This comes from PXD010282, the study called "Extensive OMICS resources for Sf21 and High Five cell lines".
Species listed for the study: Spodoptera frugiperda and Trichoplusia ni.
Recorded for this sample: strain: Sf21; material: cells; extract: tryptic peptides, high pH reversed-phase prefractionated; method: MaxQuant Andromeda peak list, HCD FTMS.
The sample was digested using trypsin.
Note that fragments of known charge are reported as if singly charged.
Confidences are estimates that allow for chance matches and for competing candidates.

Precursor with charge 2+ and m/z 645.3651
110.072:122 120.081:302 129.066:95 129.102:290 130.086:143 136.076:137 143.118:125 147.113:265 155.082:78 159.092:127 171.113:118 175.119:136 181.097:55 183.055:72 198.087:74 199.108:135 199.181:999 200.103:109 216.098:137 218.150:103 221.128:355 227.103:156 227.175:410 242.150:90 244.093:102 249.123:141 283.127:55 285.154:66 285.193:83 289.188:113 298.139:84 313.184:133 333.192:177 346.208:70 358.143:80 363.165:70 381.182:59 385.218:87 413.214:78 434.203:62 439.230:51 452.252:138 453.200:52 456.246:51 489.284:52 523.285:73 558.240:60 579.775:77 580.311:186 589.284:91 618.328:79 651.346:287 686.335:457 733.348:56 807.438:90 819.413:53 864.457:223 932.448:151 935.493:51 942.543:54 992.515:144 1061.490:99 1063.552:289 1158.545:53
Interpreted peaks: 147.113 y1 +K | 218.150 y2 +A | 289.188 y3 +A | 452.252 y4 +Y | 523.285 y5 +A | 580.311 y6 +G | 651.346 y7 +A | 807.438 y9 +GV | 864.457 y10 +G | 935.493 y11 +A | 992.515 y12 +G | 1063.552 y13 +A | 227.175 b2 +LI | 129.102 y1-H2O | 130.086 y1-NH3 | 199.181 a2 | 129.066 int(AG) | 143.118 int(VA-CO) | 171.113 int(VA) | 200.103 int(AGA) | 242.150 int(IAG) | 285.154 int(AGGV) | 363.165 int(AGAY) | 136.076 immonium Y
Best hit: LIAGAGGVAGAYAAK
Confidence in the match: secure
Modifications: none | Chemical formula: C58H96N16O17 | Theoretical neutral mass: 1288.7139 Da | Mass error: +1.3 ppm | Bonds covered: 12 of 14 | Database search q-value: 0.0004 | Neutral mass: 1288.716 Da | Specificity: one end was not made by the enzyme